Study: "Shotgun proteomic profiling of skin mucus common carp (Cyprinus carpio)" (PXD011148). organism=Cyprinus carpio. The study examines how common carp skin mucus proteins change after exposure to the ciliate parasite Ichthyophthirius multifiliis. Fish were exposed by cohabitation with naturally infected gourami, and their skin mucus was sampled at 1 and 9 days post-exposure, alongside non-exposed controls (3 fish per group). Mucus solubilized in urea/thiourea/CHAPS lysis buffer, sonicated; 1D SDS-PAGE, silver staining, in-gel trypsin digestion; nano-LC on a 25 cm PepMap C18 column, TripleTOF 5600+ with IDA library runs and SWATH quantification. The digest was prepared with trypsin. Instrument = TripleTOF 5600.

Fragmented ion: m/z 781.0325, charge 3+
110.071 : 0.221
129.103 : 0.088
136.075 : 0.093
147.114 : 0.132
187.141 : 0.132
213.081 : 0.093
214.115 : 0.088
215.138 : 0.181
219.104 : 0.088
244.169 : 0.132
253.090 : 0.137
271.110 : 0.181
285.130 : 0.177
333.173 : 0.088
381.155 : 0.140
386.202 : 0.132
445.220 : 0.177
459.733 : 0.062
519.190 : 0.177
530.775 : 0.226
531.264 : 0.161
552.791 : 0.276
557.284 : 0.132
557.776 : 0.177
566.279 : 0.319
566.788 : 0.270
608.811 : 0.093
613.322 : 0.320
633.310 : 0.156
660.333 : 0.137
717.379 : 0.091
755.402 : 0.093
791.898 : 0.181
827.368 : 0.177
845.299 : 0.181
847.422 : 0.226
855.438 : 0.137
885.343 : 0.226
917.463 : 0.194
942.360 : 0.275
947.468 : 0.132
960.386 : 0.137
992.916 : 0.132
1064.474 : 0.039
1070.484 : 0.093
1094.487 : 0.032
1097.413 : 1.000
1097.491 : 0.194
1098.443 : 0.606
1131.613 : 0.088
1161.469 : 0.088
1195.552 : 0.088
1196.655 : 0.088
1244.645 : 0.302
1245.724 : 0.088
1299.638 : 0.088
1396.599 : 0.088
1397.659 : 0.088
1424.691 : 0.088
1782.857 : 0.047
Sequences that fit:
  TLFHNPHVNALPDGYEQHDH | 90%
Formula: C104H145N31O32
Monoisotopic mass: 2340.0672 Da
Precursor error: +3.6 ppm
Matched intensity: 35%
Backbone bonds with an ion: 6 of 19
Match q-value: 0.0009
Precursor neutral mass: 2340.076 Da
Identified fragments: y7 = 885.343, y9 = 1097.413, b2 = 215.138, b7 = 847.422, b9 2+ = 530.775, b10 2+ = 566.279, b11 = 1244.645, y2-H2O = 253.090, y4-NH3 = 519.190, b10-H2O 2+ = 557.284, b10-NH3 2+ = 557.776, a2 = 187.141, immonium H = 110.071, immonium Y = 136.075